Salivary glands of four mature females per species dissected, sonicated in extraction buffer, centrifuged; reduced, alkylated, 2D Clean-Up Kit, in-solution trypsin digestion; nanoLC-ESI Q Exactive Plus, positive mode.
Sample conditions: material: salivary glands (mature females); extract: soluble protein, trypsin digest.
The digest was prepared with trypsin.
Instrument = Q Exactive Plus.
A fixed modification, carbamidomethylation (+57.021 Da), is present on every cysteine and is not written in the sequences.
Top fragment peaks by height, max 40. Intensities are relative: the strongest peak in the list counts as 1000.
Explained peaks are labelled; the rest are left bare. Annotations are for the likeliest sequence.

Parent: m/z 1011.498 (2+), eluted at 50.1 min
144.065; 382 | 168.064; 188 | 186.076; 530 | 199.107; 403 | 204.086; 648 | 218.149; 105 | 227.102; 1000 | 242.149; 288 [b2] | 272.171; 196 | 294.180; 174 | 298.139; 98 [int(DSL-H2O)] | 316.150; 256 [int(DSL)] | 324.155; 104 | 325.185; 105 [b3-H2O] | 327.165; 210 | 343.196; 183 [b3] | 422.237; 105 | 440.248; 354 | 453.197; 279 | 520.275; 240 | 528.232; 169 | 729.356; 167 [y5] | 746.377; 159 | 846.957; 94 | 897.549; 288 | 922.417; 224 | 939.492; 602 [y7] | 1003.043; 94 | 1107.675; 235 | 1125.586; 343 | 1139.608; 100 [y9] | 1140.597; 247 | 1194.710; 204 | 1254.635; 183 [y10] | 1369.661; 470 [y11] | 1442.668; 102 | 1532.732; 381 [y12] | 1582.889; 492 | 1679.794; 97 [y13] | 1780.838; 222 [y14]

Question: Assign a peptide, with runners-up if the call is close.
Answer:
1. IQTFYN[+0.9840]DSLPIVEYYR (0.99)

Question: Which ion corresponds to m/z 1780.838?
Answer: The identity of the m/z 1780.838 peak is y14: the last 14 residues (TFYNDSLPIVEYYR), charge 1+.